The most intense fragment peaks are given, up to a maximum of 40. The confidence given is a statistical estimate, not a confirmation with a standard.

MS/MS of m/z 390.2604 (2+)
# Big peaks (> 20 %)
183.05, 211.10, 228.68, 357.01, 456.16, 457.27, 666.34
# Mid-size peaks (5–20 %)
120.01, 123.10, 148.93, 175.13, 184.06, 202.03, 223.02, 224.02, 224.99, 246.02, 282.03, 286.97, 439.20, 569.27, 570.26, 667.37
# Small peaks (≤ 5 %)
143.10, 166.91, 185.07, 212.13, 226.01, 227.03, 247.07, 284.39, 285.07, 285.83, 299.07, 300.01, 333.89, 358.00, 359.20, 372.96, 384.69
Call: IPIPIAR
How sure: 35%
Other possibilities: LPIPLAR (confidence 30%); LPLPLAR (confidence 30%)
Precursor neutral mass: 778.506 Da
Fragment annotation under the best match: y1 = 175.13; y2 = 246.02; y3 = 359.20; y4 = 456.16; y4++ = 228.68; y5 = 569.27; y5++ = 285.07; y6 = 666.34; b2 = 211.10; y4-NH3 = 439.20; a2 = 183.05; y4 M+1 = 457.27; y5 M+1 = 570.26; y6 M+1 = 667.37

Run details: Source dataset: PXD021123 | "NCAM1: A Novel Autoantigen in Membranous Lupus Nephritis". Organism(s): Homo sapiens. Sample conditions: material: frozen kidney biopsy tissue; extract: IgG co-immunoprecipitation (protein G beads). Digestion: trypsin. What were the spectra measured on? Orbitrap Fusion Lumos. Fragment masses are of low resolution, good to about 0.5 m/z.